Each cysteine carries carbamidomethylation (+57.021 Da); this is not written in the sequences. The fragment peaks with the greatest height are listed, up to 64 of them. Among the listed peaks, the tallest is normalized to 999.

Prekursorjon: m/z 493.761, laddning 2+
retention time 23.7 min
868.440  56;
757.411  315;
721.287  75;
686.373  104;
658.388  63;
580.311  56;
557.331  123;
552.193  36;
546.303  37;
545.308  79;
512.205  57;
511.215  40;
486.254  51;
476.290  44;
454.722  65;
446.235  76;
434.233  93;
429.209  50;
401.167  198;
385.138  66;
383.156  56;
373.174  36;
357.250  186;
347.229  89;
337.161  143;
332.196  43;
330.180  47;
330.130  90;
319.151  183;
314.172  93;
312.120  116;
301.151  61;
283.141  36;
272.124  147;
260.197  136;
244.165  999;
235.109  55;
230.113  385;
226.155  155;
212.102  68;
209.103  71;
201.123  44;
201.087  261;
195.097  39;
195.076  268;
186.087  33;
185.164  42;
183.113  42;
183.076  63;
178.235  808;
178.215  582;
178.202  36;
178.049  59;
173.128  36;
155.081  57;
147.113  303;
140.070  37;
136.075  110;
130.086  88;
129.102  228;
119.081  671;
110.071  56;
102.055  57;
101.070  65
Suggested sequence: TQAEAELPK (0.99)
Modifications: none
Bonds covered: 6 of 8
Observed mass: 985.507 Da
Peak annotations: 147.113 y1 +K, 244.165 y2 +P, 357.250 y3 +L, 557.331 y5 +AE, 686.373 y6 +E, 757.411 y7 +A, 230.113 b2 +TQ, 301.151 b3 +A, 129.102 y1-H2O, 130.086 y1-NH3, 226.155 y2-H2O, 868.440 y8-NH3, 434.233 y8-H2O(2+), 212.102 b2-H2O, 283.141 b3-H2O, 272.124 AEA internal, 312.120 EAE-H2O internal, 314.172 AEL internal, 330.130 EAE internal, 401.167 AEAE internal, 101.070 imm Q, 102.055 imm E

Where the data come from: Source organism: Arabidopsis thaliana. Sample details: strain: Col-0; method: IP-MS, 140 min gradient, Orbitrap. Enzyme used for proteolysis: trypsin. Tandem mass spectra were obtained by HCD.